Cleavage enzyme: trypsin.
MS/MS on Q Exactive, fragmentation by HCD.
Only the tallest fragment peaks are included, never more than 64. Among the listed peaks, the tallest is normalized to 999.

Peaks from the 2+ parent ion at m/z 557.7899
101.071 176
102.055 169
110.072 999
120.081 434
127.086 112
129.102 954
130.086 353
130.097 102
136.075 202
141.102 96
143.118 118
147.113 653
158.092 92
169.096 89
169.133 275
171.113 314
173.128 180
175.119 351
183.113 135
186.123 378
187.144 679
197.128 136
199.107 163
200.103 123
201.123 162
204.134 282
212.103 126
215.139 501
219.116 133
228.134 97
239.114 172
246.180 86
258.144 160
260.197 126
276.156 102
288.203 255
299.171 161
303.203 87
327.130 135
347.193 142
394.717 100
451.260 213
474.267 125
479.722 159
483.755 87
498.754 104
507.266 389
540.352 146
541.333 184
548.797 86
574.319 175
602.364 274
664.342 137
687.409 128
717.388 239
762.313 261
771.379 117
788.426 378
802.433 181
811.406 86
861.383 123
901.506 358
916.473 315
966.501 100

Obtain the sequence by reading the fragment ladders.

Precursor m/z 557.7899 at 2+ works out to 1113.565 Da neutral mass.

From the C-terminus, the y series, with water plus one proton (19.018) as its origin:
y1 147.113: +128.095 = K
y2 276.156: +129.043 = E
y3 347.193: +71.037 = A
y5 574.319: +227.126 = a gap consistent with A + R, or L/I + N, or Q + V
y6 687.409: +113.090 = L/I
y7 802.433: +115.024 = D
y8 916.473: +114.040 = N
Difference between MH+ and the last y ion: 198.10 = a gap consistent with P + T

Partial sequence: {198.10}NDL{227.126}AEK. Leu and Ile weigh the same, so both are written L.

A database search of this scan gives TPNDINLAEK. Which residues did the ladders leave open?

- TP: calculated 198.100, observed 198.10
- NL: calculated 227.127, observed 227.126
The whole peptide comes to 1113.567 Da, against 1113.565 measured.

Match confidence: very high
Peaks accounted for: imm E at 102.055, y1-H2O+ at 129.102, y1-NH3+ at 130.086, y1+ at 147.113, a2+ at 171.113, b2+ at 199.107, y2-H2O+ at 258.144, y2+ at 276.156, int. NLA at 299.171, int. PND at 327.130, y3+ at 347.193, y9-NH3++ at 498.754, y9++ at 507.266, y5+ at 574.319, y6+ at 687.409, y7+ at 802.433, y8+ at 916.473